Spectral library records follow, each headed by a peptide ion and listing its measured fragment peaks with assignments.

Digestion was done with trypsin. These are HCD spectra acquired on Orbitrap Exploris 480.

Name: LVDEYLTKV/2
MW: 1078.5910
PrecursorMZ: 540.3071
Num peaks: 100
101.9385 30
102.0560 26 immonium E
110.0722 78
120.0814 999
129.1030 349
130.0869 47
136.0766 86 immonium Y
147.1144 68
169.1344 820
175.1205 39
183.1489 27
185.1326 33
185.1657 999 a2+
185.1873 29
195.0890 39
197.1295 546
201.1248 84
213.1606 303 b2+
215.1406 72
219.1506 324
229.1199 62
230.1512 200
233.1661 857
233.1955 50
240.0809 27
243.1362 30
245.0792 76
246.1825 121 y2+
247.1446 142
261.1603 150
266.1612 31
284.1722 72
301.1930 26
306.1628 25
328.1908 72 b3+
341.1965 135
344.1492 26 int(VDE)
344.1977 355
347.2309 151 y3+
376.2297 27
378.2062 40 int(YLT)
408.1427 253 int(DEY)
415.2731 66
418.7498 30
426.8902 28
440.2642 134
443.2696 71
453.8987 85
459.2146 129
460.3114 96 y4+
471.2031 28
506.2792 33
507.2096 38 int(VDEY)
508.7480 81
521.2289 117 int(DEYL)
523.3081 26
530.3001 46
550.2827 40
561.3380 65
573.2705 35
582.2800 147
587.2993 41
592.3038 40 a5+
604.2633 41
620.2968 47 b5+
622.2775 117
623.3853 104 y5+
631.8209 45
637.3439 43
648.3435 53
651.3915 26
658.3914 29
659.3478 30
680.3427 48
701.3447 91
703.3340 33
724.4072 49
734.4039 49 y6-H2O+
751.4427 54
752.4258 111 y6+
766.3953 36
768.3882 39
830.3873 66
835.4101 31
837.4929 41
847.5283 28
849.4406 67 y7-H2O+
850.4986 79
853.4217 272
854.4145 46
867.4525 790 y7+
870.3743 30
899.4119 56
917.4193 507
952.4860 112
966.5118 172 y8+
967.5290 45
999.4539 35
1016.4897 207
1099.5593 219
Reliability: 99%

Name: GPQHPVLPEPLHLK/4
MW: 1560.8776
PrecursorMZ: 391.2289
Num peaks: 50
101.0720 87 immonium Q
102.0558 234 immonium E
110.0717 549 immonium H
127.0875 428 a2+
129.1034 194 y1-H2O+
130.0861 81 y1-NH3+
147.1143 136 y1+
155.0822 94 b2+
157.1345 158
169.1347 150 int(PV-CO)
179.7564 78
183.1503 89
197.1310 124 int(PV)
199.1090 233 int(PE-CO)
217.6317 82
223.1569 75 int(LH-CO)
227.1041 273 int(PE)
248.1198 85
251.1523 188 int(LH)
260.1981 159 y2+
266.1577 328
294.6664 189
304.2034 271 y5++
308.6674 132 b6++
336.6974 258
343.1945 105
348.2046 199 int(PLH)
351.2130 163
357.1935 103
365.2081 410 b7++
369.2297 128
385.2203 127
397.2581 295 y3+
399.2382 91
413.7363 134 b8++
417.2495 319 y7++
461.2906 151 int(PLHL)
473.7899 156 y8++
510.3434 163 y4+
558.3056 81
559.3078 144
575.3290 149
607.3954 999 y5+
616.3234 259 b6+
718.4329 112 y6-H2O+
729.4088 216 b7+
736.4471 85 y6+
833.4954 220 y7+
961.9032 93
1450.8452 92
Reliability: 99%

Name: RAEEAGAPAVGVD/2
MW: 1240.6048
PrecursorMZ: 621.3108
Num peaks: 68
105.8270 11
105.8344 14
112.1612 20
112.1717 30
112.2822 16
129.1024 195 int(VG-CO)
129.1138 13 a1+
134.0453 34 y1+
136.1500 11
141.1020 22 int(AP-CO)
156.0770 21
157.0973 251 int(VG)
157.1120 16
169.0982 56 int(AP)
193.2929 11
199.1824 23
211.1421 15
228.1727 11
233.1136 120 y2+
240.1709 27
244.1669 39
256.1662 46 int(VGV)
265.1222 38
268.1677 61 int(PAV)
272.1252 13 y3-H2O+
290.1350 76 y3+
297.1953 11
325.1870 115 int(PAVG)
329.1866 11
343.1684 55 b7++
345.2269 24
357.1815 17
389.2045 88 y4+
391.6944 226 b8++
396.2661 27
418.2065 13 b9-H2O++
424.2567 44 int(PAVGV)
427.2126 271 b9++
427.2864 10
456.2476 12
462.7489 29
469.7394 19
476.7453 117 b10++
480.2083 14
486.2285 19 b4+
491.7592 13
496.2538 18 b11-H2O++
505.2584 126 b11++
529.2762 11
557.2920 187 y6+
604.2939 11
612.3057 31 parent-H2O++
614.2878 64 b6+
657.3322 104 a7+
667.3252 27 b7-H2O+
668.3054 13 b7-NH3+
685.3273 725 b7+
711.3458 11
782.3865 11 b8+
825.4236 92 a9+
853.4171 670 b9+
907.4697 11
924.4925 188 a10+
952.4866 448 b10+
981.5190 37 a11+
1009.2789 10
1009.5074 999 b11+
1016.4329 41
Reliability: 99%